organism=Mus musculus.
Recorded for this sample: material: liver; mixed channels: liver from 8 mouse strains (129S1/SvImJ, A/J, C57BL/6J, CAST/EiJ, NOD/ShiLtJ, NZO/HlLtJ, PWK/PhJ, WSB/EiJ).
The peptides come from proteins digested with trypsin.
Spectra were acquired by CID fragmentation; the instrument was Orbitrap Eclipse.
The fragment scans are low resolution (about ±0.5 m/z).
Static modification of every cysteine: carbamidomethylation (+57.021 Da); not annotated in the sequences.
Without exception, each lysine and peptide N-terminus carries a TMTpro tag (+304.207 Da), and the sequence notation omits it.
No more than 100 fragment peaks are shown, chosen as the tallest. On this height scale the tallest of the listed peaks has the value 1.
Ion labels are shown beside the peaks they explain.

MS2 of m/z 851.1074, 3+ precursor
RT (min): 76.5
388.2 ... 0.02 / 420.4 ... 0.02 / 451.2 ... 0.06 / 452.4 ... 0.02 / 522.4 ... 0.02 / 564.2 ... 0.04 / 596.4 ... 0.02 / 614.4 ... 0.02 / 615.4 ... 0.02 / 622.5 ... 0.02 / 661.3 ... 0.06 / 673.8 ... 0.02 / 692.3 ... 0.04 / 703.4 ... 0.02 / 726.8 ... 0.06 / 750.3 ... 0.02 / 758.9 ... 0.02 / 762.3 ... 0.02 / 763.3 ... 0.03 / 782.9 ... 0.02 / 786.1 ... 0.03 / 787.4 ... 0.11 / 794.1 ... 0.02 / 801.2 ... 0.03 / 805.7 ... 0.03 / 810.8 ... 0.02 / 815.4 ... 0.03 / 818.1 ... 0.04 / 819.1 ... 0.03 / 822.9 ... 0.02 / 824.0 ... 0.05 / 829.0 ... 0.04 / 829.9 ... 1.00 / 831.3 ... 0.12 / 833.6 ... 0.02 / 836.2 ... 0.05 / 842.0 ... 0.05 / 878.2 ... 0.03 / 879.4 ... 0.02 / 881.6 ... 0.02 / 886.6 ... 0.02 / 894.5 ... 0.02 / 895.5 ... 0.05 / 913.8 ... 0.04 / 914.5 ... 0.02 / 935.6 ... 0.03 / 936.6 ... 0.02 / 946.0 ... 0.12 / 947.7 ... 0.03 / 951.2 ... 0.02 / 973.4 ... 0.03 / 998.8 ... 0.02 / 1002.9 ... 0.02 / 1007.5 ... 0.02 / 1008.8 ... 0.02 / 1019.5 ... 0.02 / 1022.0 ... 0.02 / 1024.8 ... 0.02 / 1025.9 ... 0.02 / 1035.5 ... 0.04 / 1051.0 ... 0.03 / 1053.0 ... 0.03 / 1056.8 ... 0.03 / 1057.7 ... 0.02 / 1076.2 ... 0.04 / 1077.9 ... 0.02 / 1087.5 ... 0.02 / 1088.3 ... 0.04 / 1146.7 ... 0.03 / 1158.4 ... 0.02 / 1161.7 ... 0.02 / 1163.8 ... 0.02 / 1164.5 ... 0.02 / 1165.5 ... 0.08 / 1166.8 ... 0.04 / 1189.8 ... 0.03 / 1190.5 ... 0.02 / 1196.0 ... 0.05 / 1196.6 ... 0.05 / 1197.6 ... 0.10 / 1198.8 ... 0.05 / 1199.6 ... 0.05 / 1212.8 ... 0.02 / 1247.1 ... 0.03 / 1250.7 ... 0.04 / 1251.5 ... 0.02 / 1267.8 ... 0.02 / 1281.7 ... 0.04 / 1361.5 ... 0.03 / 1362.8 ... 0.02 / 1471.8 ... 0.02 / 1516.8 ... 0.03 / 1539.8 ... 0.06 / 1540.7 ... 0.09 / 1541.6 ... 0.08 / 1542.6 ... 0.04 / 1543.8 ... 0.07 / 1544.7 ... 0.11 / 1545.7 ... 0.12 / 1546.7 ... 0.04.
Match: unidentified